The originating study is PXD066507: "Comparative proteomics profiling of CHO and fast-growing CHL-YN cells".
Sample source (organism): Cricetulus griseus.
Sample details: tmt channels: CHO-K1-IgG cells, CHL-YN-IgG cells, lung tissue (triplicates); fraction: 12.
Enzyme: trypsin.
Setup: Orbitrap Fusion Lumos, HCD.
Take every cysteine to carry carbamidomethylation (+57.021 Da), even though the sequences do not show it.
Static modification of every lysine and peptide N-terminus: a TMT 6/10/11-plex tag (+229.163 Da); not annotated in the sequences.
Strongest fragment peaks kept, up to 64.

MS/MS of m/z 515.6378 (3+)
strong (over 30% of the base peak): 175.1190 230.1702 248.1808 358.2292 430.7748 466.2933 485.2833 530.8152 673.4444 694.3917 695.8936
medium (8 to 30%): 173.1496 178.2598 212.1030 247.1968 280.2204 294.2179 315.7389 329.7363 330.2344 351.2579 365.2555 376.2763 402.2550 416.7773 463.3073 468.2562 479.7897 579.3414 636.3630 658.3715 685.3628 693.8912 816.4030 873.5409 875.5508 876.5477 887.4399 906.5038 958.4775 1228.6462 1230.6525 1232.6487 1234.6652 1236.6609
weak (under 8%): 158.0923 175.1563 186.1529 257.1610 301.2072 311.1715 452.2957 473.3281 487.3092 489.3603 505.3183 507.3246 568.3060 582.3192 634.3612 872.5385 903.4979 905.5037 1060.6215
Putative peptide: KAAMAEPNVR - 0.99
Formula: C61[13C]8H119N17[15N]2O18S
Calculated monoisotopic mass: 1543.8910 Da
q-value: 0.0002
Protein's organism: Cricetulus griseus
Precursor neutral mass: 1543.892 Da
Order not fixed by the main ion series: none
Peak identities:
whole tag 230.1702
b6 2+ 530.8152
y4 485.2833
y1 175.1190
b5 2+ 466.2933
b4 2+ 430.7748
b8 2+ 636.3630
b3 2+ 365.2555
y9 958.4775
b7 2+ 579.3414
y6 685.3628
y4-NH3 468.2562
b1 2+ 294.2179
y7 816.4030
y8 887.4399
b2 2+ 329.7363
b6 1060.6215
y1-NH3 158.0923
y2-NH3 257.1610
int PNV 311.1715